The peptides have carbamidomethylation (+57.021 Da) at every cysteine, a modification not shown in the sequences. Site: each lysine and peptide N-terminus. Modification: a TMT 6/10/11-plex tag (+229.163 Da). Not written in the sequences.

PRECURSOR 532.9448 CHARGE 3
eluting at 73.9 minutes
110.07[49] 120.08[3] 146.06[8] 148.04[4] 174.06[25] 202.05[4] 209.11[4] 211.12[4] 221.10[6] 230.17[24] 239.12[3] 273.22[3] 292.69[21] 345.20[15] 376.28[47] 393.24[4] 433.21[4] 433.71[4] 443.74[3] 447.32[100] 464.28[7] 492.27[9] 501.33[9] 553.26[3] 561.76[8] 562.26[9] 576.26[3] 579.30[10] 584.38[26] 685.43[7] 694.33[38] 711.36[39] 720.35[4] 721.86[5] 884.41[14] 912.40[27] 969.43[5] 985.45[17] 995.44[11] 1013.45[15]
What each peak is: [(376.28, "y1 +K"), (447.32, "y2 +A"), (584.38, "y3 +H"), (292.69, "y3++"), (685.43, "y4 +T"), (345.20, "b1 +D"), (492.27, "b2 +F"), (579.30, "b3 +S"), (694.33, "b4 +D"), (912.40, "b5 +W(diox)"), (1013.45, "b6 +T"), (443.74, "y5-NH3++"), (995.44, "b6-H2O"), (464.28, "a2"), (884.41, "a5"), (985.45, "a6"), (209.11, "internal HA"), (211.12, "internal TH-CO"), (239.12, "internal TH"), (110.07, "H immonium"), (120.08, "F immonium"), (230.17, "whole tag")]
Likeliest peptide: DFSDW(diox)THAK (confidence 0.90)
Mods: dioxidation on W5
Molecular formula: C66[13C]8H107N15[15N]2O22
Calculated mass: 1595.7986 Da
Mass error: +8.8 ppm
Intensity explained: 76%
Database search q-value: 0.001
Protein: nitrite reductase (cytochrome; ammonia-forming) (Dhaf_4234, B8FUH1)
Location: 229-237
Neutral mass: 1595.813 Da
Residues the ladder does not order: none

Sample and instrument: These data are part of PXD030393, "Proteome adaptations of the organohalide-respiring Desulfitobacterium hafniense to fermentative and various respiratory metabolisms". The sample was taken from Desulfitobacterium hafniense DCB-2. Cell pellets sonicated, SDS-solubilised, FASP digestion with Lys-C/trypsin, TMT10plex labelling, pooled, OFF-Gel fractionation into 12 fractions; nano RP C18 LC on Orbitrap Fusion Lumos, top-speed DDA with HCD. Recorded for this sample: strain: DCB-2; material: cells; extract: OFF-Gel peptide fraction; fraction: 04. Protease for the digest: trypsin. The measurements used Orbitrap Fusion Lumos as the mass spectrometer and HCD for fragmentation.